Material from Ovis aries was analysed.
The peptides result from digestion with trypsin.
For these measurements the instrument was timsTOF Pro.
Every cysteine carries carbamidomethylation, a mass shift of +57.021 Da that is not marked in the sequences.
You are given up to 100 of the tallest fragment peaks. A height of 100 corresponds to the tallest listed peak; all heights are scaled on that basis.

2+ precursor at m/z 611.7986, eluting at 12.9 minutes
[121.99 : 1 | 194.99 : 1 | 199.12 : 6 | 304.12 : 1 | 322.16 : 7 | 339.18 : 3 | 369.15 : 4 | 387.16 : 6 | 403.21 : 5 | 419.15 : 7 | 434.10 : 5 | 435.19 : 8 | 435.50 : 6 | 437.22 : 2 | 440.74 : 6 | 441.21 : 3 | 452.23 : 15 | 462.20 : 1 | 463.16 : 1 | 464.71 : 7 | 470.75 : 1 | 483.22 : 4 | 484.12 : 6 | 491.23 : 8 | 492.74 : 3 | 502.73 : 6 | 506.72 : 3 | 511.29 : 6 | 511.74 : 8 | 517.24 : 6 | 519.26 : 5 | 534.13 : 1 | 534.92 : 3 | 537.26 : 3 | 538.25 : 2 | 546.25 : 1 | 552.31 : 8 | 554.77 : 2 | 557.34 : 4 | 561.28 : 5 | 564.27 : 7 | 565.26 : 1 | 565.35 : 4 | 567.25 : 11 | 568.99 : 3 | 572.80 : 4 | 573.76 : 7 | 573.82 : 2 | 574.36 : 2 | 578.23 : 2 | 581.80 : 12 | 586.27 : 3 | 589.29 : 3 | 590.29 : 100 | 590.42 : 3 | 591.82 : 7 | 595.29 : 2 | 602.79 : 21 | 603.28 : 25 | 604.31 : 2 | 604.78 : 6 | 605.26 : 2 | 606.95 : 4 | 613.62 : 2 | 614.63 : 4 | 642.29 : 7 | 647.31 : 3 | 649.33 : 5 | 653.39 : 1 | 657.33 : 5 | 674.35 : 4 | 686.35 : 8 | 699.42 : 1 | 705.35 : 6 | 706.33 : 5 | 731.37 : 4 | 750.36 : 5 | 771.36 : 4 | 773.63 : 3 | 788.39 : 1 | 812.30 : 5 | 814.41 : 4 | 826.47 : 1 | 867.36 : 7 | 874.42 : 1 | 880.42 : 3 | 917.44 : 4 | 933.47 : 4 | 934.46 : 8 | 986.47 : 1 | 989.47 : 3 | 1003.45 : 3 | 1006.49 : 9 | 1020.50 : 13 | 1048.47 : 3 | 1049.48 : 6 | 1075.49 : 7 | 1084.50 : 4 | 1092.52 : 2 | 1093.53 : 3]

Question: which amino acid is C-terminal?
Arginine, written R.

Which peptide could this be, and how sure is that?
[Carbamyl]-AASNLRDNYR
Reliability: 0.85
Next best: something unlisted, probability 0.15

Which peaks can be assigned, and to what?
603.28 (p-NH3(2+)), 602.79 (p-H2O(2+)), 452.23 (y3), 1020.50 (y8-NH3), 567.25 (y4), 435.19 (y3-NH3), 705.35 (y5-H2O), 387.16 (b4), 706.33 (y5-NH3), 519.26 (y8(2+)), 369.15 (b4-H2O), 771.36 (b7), 483.22 (b5-NH3), 933.47 (y7-NH3), 1048.47 (b9), 554.77 (y9(2+)), 546.25 (y9-NH3(2+))

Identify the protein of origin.
Protein disulfide isomerase family A member 3 (PDIA3, A0AC11CY82), residues 174 to 183; the same sequence is also encoded elsewhere (other genes: 1).